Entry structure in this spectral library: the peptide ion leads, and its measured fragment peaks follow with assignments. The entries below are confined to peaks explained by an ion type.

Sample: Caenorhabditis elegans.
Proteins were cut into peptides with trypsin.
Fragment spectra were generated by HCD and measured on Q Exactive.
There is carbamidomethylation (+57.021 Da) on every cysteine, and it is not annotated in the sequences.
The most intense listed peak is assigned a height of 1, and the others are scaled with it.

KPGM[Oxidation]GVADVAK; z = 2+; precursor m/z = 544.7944
84.0816  0.466 immonium K-NH3; 101.1081  0.094 a1; 129.1026  0.479 y1-H2O; 130.0866  0.099 y1-NH3; 147.1133  0.351 y1
200.1404  0.064 y2-H2O; 209.1296  0.036 b2-NH3; 218.1505  0.209 y2; 226.1559  0.129 b2; 317.2190  0.238 y3
366.2148  0.017 b4-CH4SO; 386.6872  0.033 b8²⁺; 432.2482  0.021 y4; 448.7466  0.059 y10-CH4SO²⁺; 480.7466  0.360 y10²⁺
512.7940  1.000 p-CH4SO²⁺; 535.7892  0.191 p-H2O²⁺; 536.2827  0.217 p-NH3²⁺; 659.3712  0.036 y7; 708.3682  0.047 b8-CH4SO
772.3643  0.173 b8; 799.4311  0.052 y9-CH4SO; 807.4417  0.041 b9-CH4SO; 863.4314  0.123 y9; 871.4361  0.124 b9
878.4722  0.064 b10-CH4SO; 896.4863  0.083 y10-CH4SO; 942.4716  0.123 b10; 960.4849  0.177 y10
Chance of being right: 99%

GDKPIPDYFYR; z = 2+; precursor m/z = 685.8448
120.0813  0.047 immonium F; 136.0760  0.066 immonium Y; 175.1196  0.090 y1; 183.1498  0.144 int. PI-CO; 211.1444  0.085 int. PI
244.1294  0.078 int. DK; 283.1406  0.243 b3-H2O; 301.1524  0.051 b3; 339.2395  0.058 int. KPI; 398.2035  0.072 b4
430.7024  0.044 y6²⁺; 483.2935  0.041 a5; 493.2786  0.030 b5-H2O; 508.2536  0.030 b9-H2O²⁺; 511.2890  0.155 b5
599.8184  0.186 y9²⁺; 648.3161  0.141 y4; 677.3361  0.049 p-NH3²⁺; 860.3949  0.670 y6; 973.4789  0.074 y7
1070.5333  1.000 y8
Chance of being right: 99%

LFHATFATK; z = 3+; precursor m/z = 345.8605
74.0610  0.098 y1²⁺; 84.0816  0.173 immonium K-NH3; 86.0973  1.000 immonium L/I; 110.0719  0.142 immonium H; 120.0813  0.369 immonium F
129.1026  0.201 y1-H2O; 130.0867  0.130 y1-NH3; 145.0976  0.027 int. AT-CO; 147.1131  0.231 y1; 173.0924  0.033 int. AT
209.1042  0.039 int. HA; 219.1142  0.018 int. FA; 230.1500  0.043 y2-H2O; 233.1657  0.027 a2; 233.6369  0.023 y4²⁺
248.1611  0.171 y2; 257.1401  0.087 int. FH-CO; 285.1352  0.257 int. FH; 319.1984  0.156 y3; 320.1617  0.016 int. ATF
339.8550  0.019 p-H2O³⁺; 356.1716  0.048 int. FHA; 379.2031  0.066 y7-H2O²⁺; 388.2093  0.285 y7²⁺; 391.1982  0.016 int. ATFA
398.2193  0.067 b3; 452.7379  0.065 y8-H2O²⁺; 457.2195  0.039 int. FHAT; 461.7436  0.224 y8²⁺; 466.2670  0.071 y4
469.2550  0.022 b4; 567.3143  0.045 y5; 570.3041  0.037 b5; 620.3409  0.046 y6-H2O; 638.3525  0.205 y6
699.3588  0.016 b6-H2O
Chance of being right: 99%